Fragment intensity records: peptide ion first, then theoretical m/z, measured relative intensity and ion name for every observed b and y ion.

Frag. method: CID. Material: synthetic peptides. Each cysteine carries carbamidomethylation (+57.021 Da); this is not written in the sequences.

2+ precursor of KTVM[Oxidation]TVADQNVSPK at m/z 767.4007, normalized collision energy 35
* peak 230.150 / 18 b2
* peak 244.166 / 155 y2
* peak 329.218 / 56 b3
* peak 331.198 / 384 y3
* peak 374.207 / 11 b7++
* peak 394.201 / 12 y7++
* peak 430.266 / 48 y4
* peak 476.254 / 26 b4
* peak 479.254 / 8 y9++
* peak 544.309 / 156 y5
* peak 552.771 / 35 b10++
* peak 577.301 / 36 b5
* peak 602.306 / 73 b11++
* peak 603.295 / 100 y11++
* peak 645.822 / 55 b12++
* peak 652.829 / 51 y12++
* peak 672.367 / 832 y6
* peak 676.370 / 326 b6
* peak 694.348 / 106 b13++
* peak 703.353 / 185 y13++
* peak 747.407 / 192 b7
* peak 787.394 / 387 y7
* peak 858.432 / 1000 y8
* peak 862.434 / 642 b8
* peak 957.500 / 360 y9
* peak 990.492 / 93 b9
* peak 1058.548 / 463 y10
* peak 1104.535 / 101 b10
* peak 1203.604 / 461 b11
* peak 1205.583 / 285 y11
* peak 1290.636 / 608 b12
* peak 1304.651 / 192 y12
* peak 1387.689 / 94 b13
* peak 1405.699 / 300 y13

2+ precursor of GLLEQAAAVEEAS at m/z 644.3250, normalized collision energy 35
* peak 284.197 / 57 b3
* peak 306.130 / 57 y3
* peak 413.239 / 91 b4
* peak 435.172 / 421 y4
* peak 534.241 / 530 y5
* peak 541.298 / 147 b5
* peak 605.278 / 512 y6
* peak 612.335 / 215 b6
* peak 676.315 / 172 y7
* peak 683.372 / 555 b7
* peak 747.352 / 141 y8
* peak 754.409 / 499 b8
* peak 853.478 / 1000 b9
* peak 875.411 / 148 y9
* peak 982.520 / 231 b10
* peak 1004.453 / 64 y10
* peak 1111.563 / 114 b11
* peak 1117.537 / 3 y11
* peak 1182.600 / 13 b12

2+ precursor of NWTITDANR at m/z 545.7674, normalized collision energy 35
* peak 175.119 / 10 y1
* peak 238.117 / 6 y4++
* peak 289.162 / 30 y2
* peak 301.130 / 466 b2
* peak 345.182 / 1 y6++
* peak 360.199 / 49 y3
* peak 395.706 / 4 y7++
* peak 402.177 / 112 b3
* peak 475.226 / 95 y4
* peak 488.746 / 53 y8++
* peak 515.261 / 76 b4
* peak 576.274 / 404 y5
* peak 616.309 / 38 b5
* peak 689.358 / 307 y6
* peak 731.336 / 22 b6
* peak 790.405 / 1000 y7
* peak 802.373 / 10 b7
* peak 916.416 / 11 b8
* peak 976.485 / 1 y8

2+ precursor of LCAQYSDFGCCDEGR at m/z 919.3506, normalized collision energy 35
* peak 274.122 / 56 b2
* peak 345.159 / 61 b3
* peak 361.183 / 117 y3
* peak 427.150 / 3 y7++
* peak 473.218 / 120 b4
* peak 476.210 / 77 y4
* peak 558.198 / 8 y9++
* peak 636.241 / 440 y5
* peak 636.281 / 440 b5
* peak 683.245 / 46 y11++
* peak 723.313 / 65 b6
* peak 747.275 / 44 y12++
* peak 782.793 / 295 y13++
* peak 796.271 / 205 y6
* peak 838.340 / 245 b7
* peak 853.293 / 811 y7
* peak 862.809 / 79 y14++
* peak 985.408 / 212 b8
* peak 1000.361 / 580 y8
* peak 1042.430 / 68 b9
* peak 1115.388 / 402 y9
* peak 1202.420 / 1000 y10
* peak 1202.460 / 1000 b10
* peak 1362.491 / 39 b11
* peak 1365.483 / 576 y11
* peak 1477.518 / 127 b12
* peak 1493.542 / 124 y12
* peak 1564.579 / 226 y13
* peak 1606.561 / 53 b13
* peak 1663.582 / 20 b14

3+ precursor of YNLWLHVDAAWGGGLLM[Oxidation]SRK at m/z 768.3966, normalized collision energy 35
* peak 269.144 / 12 y4++
* peak 278.114 / 189 b2
* peak 303.214 / 11 y2
* peak 325.686 / 14 y5++
* peak 382.228 / 16 y6++
* peak 390.246 / 33 y3
* peak 391.198 / 157 b3
* peak 410.739 / 23 y7++
* peak 414.214 / 31 b6++
* peak 439.250 / 51 y8++
* peak 467.761 / 102 y9++
* peak 521.261 / 21 b8++
* peak 537.281 / 55 y4
* peak 560.800 / 100 y10++
* peak 577.277 / 94 b4
* peak 596.319 / 55 y11++
* peak 631.837 / 212 y12++
* peak 650.365 / 115 y5
* peak 685.338 / 68 b11++
* peak 689.351 / 167 y13++
* peak 690.361 / 133 b5
* peak 738.885 / 307 y14++
* peak 742.359 / 95 b13++
* peak 763.449 / 6 y6
* peak 807.414 / 1000 y15++
* peak 820.471 / 55 y7
* peak 827.412 / 77 b15++
* peak 827.420 / 77 b6
* peak 863.956 / 909 y16++
* peak 877.492 / 127 y8
* peak 883.954 / 29 b16++
* peak 926.488 / 65 b7
* peak 934.514 / 192 y9
* peak 956.996 / 982 y17++
* peak 957.472 / 982 b17++
* peak 1041.515 / 75 b8
* peak 1070.560 / 84 y19++
* peak 1079.039 / 112 b19++
* peak 1112.552 / 50 b9
* peak 1120.593 / 39 y10
* peak 1183.589 / 115 b10
* peak 1191.630 / 30 y11
* peak 1262.667 / 50 y12
* peak 1369.669 / 20 b11
* peak 1377.694 / 32 y13
* peak 1426.690 / 14 b12
* peak 1476.763 / 5 y14
* peak 1483.712 / 15 b13
* peak 1540.733 / 9 b14
* peak 1653.817 / 2 b15

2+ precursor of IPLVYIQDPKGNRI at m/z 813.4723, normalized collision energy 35
* peak 288.203 / 3 y2
* peak 324.228 / 20 b3
* peak 400.225 / 1 y7++
* peak 402.246 / 6 y3
* peak 423.297 / 41 b4
* peak 459.267 / 50 y4
* peak 464.254 / 2 y8++
* peak 520.796 / 17 y9++
* peak 584.342 / 4 b10++
* peak 586.360 / 121 b5
* peak 587.362 / 35 y5
* peak 602.328 / 70 y10++
* peak 651.862 / 79 y11++
* peak 684.415 / 1000 y6
* peak 699.444 / 81 b6
* peak 708.404 / 48 y12++
* peak 747.925 / 85 b13++
* peak 756.930 / 377 y13++
* peak 799.442 / 88 y7
* peak 827.503 / 36 b7
* peak 927.501 / 171 y8
* peak 942.529 / 520 b8
* peak 1039.582 / 1 b9
* peak 1040.585 / 174 y9
* peak 1167.677 / 17 b10
* peak 1203.648 / 258 y10
* peak 1224.699 / 5 b11
* peak 1302.716 / 48 y11
* peak 1338.742 / 6 b12
* peak 1415.801 / 37 y12
* peak 1494.843 / 1 b13
* peak 1512.853 / 3 y13

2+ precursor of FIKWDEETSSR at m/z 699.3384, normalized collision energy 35
* peak 261.160 / 27 b2
* peak 262.151 / 8 y2
* peak 349.183 / 21 y3
* peak 389.255 / 46 b3
* peak 410.205 / 1 b6++
* peak 412.175 / 3 y7++
* peak 450.231 / 79 y4
* peak 505.215 / 6 y8++
* peak 525.251 / 4 b8++
* peak 569.262 / 1000 y9++
* peak 575.334 / 178 b4
* peak 579.273 / 68 y5
* peak 612.283 / 6 b10++
* peak 625.804 / 89 y10++
* peak 690.361 / 280 b5
* peak 708.316 / 165 y6
* peak 819.404 / 43 b6
* peak 823.343 / 394 y7
* peak 948.446 / 39 b7
* peak 1009.422 / 875 y8
* peak 1049.494 / 17 b8
* peak 1136.526 / 8 b9
* peak 1137.517 / 201 y9
* peak 1223.558 / 11 b10
* peak 1250.601 / 13 y10

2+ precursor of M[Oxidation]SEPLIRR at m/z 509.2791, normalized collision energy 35
* peak 175.119 / 161 y1
* peak 235.075 / 104 b2
* peak 279.198 / 5 y4++
* peak 327.724 / 1000 y5++
* peak 331.220 / 26 y2
* peak 364.117 / 151 b3
* peak 392.245 / 56 y6++
* peak 422.223 / 10 b7++
* peak 435.761 / 78 y7++
* peak 444.304 / 82 y3
* peak 461.170 / 21 b4
* peak 557.388 / 25 y4
* peak 574.254 / 18 b5
* peak 654.441 / 209 y5
* peak 687.338 / 16 b6
* peak 783.484 / 11 y6
* peak 843.439 / 163 b7
* peak 870.516 / 21 y7

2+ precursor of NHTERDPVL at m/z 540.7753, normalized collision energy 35
* peak 231.170 / 9 y2
* peak 252.109 / 203 b2
* peak 328.223 / 69 y3
* peak 353.157 / 33 b3
* peak 377.167 / 14 b6++
* peak 415.224 / 2 y7++
* peak 425.694 / 85 b7++
* peak 443.250 / 22 y4
* peak 475.228 / 1000 b8++
* peak 482.199 / 16 b4
* peak 483.754 / 125 y8++
* peak 599.351 / 37 y5
* peak 638.300 / 72 b5
* peak 728.394 / 94 y6
* peak 753.327 / 123 b6
* peak 829.441 / 351 y7
* peak 850.380 / 10 b7
* peak 949.449 / 17 b8
* peak 966.500 / 1 y8

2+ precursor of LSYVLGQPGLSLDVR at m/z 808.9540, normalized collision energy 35
* peak 274.187 / 43 y2
* peak 364.187 / 20 b3
* peak 380.222 / 1 y7++
* peak 389.214 / 18 y3
* peak 428.748 / 2 y8++
* peak 463.255 / 83 b4
* peak 492.777 / 3 y9++
* peak 502.298 / 52 y4
* peak 521.288 / 3 y10++
* peak 576.339 / 89 b5
* peak 577.830 / 26 y11++
* peak 589.330 / 113 y5
* peak 627.364 / 22 y12++
* peak 633.361 / 33 b6
* peak 702.414 / 16 y6
* peak 708.896 / 48 y13++
* peak 752.412 / 5 y14++
* peak 759.436 / 24 y7
* peak 761.419 / 287 b7
* peak 856.489 / 1000 y8
* peak 858.472 / 25 b8
* peak 915.493 / 10 b9
* peak 984.547 / 98 y9
* peak 1028.578 / 69 b10
* peak 1041.569 / 428 y10
* peak 1115.609 / 17 b11
* peak 1154.653 / 145 y11
* peak 1228.694 / 13 b12
* peak 1253.721 / 18 y12
* peak 1343.721 / 29 b13
* peak 1416.785 / 1 y13
* peak 1442.789 / 11 b14
* peak 1503.817 / 1 y14

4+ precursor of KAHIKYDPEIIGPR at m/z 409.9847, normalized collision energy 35
* peak 136.589 / 2 y2++
* peak 165.100 / 7 y3++
* peak 169.103 / 1 b3++
* peak 175.119 / 8 y1
* peak 200.139 / 3 b2
* peak 221.642 / 191 y4++
* peak 272.172 / 77 y2
* peak 278.184 / 111 y5++
* peak 286.161 / 6 b7+++
* peak 289.692 / 1 b5++
* peak 318.512 / 7 b8+++
* peak 329.193 / 504 y3
* peak 337.198 / 3 b3
* peak 361.526 / 244 b9+++
* peak 371.224 / 1 b6++
* peak 391.232 / 41 y7++
* peak 396.552 / 3 y10+++
* peak 399.221 / 447 b10+++
* peak 428.737 / 68 b7++
* peak 434.247 / 2 y11+++
* peak 436.915 / 494 b11+++
* peak 442.277 / 425 y4
* peak 448.745 / 1 y8++
* peak 450.282 / 12 b4
* peak 455.922 / 129 b12+++
* peak 477.264 / 7 b8++
* peak 479.933 / 3 y12+++
* peak 488.273 / 2 b13+++
* peak 503.612 / 8 y13+++
* peak 530.277 / 1 y9++
* peak 541.785 / 1000 b9++
* peak 555.361 / 69 y5
* peak 578.377 / 1 b5
* peak 594.325 / 1 y10++
* peak 598.327 / 660 b10++
* peak 654.869 / 14 b11++
* peak 683.380 / 2 b12++
* peak 684.404 / 1 y6
* peak 741.441 / 1 b6
* peak 781.457 / 1 y7
* peak 856.468 / 2 b7
* peak 953.520 / 1 b8

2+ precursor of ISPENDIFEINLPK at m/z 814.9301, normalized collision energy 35
* peak 244.166 / 14 y2
* peak 298.176 / 1 b3
* peak 357.250 / 11 y3
* peak 427.219 / 2 b4
* peak 471.293 / 29 y4
* peak 487.289 / 2 y8++
* peak 541.262 / 5 b5
* peak 544.803 / 1 y9++
* peak 584.377 / 19 y5
* peak 656.289 / 15 b6
* peak 666.346 / 3 y11++
* peak 713.419 / 27 y6
* peak 714.872 / 1000 y12++
* peak 758.388 / 49 y13++
* peak 769.373 / 22 b7
* peak 860.488 / 73 y7
* peak 916.441 / 12 b8
* peak 973.572 / 22 y8
* peak 1045.484 / 13 b9
* peak 1088.599 / 16 y9
* peak 1158.568 / 20 b10
* peak 1202.642 / 20 y10
* peak 1272.611 / 11 b11
* peak 1331.684 / 4 y11
* peak 1385.695 / 41 b12
* peak 1428.737 / 13 y12
* peak 1482.747 / 3 b13
* peak 1515.769 / 1 y13

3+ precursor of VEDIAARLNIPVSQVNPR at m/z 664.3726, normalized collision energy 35
* peak 229.118 / 45 b2
* peak 243.145 / 1 y4++
* peak 272.172 / 46 y2
* peak 307.174 / 2 y5++
* peak 344.145 / 46 b3
* peak 350.690 / 20 y6++
* peak 378.206 / 6 b7++
* peak 386.215 / 98 y3
* peak 434.748 / 11 b8++
* peak 448.751 / 1000 y8++
* peak 457.229 / 44 b4
* peak 485.283 / 132 y4
* peak 491.769 / 161 b9++
* peak 505.293 / 94 y9++
* peak 528.266 / 32 b5
* peak 548.311 / 687 b10++
* peak 562.315 / 6 y10++
* peak 596.838 / 70 b11++
* peak 599.304 / 25 b6
* peak 613.342 / 75 y5
* peak 618.857 / 13 y11++
* peak 646.372 / 221 b12++
* peak 689.888 / 43 b13++
* peak 696.907 / 40 y12++
* peak 700.374 / 263 y6
* peak 732.426 / 144 y13++
* peak 753.917 / 130 b14++
* peak 755.405 / 50 b7
* peak 767.944 / 310 y14++
* peak 799.442 / 69 y7
* peak 803.452 / 149 b15++
* peak 824.486 / 72 y15++
* peak 860.473 / 103 b16++
* peak 868.489 / 45 b8
* peak 882.000 / 490 y16++
* peak 896.495 / 913 y8
* peak 908.999 / 3 b17++
* peak 946.521 / 17 y17++
* peak 982.532 / 177 b9
* peak 1009.579 / 20 y9
* peak 1095.616 / 457 b10
* peak 1123.622 / 4 y10
* peak 1291.737 / 8 b12
* peak 1378.769 / 5 b13

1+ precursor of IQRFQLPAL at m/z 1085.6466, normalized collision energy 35
* peak 398.251 / 139 b3
* peak 413.276 / 40 y4
* peak 541.334 / 2 y5
* peak 545.319 / 97 b4
* peak 673.378 / 148 b5
* peak 688.403 / 9 y6
* peak 786.462 / 256 b6
* peak 844.504 / 116 y7
* peak 883.515 / 14 b7
* peak 954.552 / 222 b8
* peak 972.562 / 1000 y8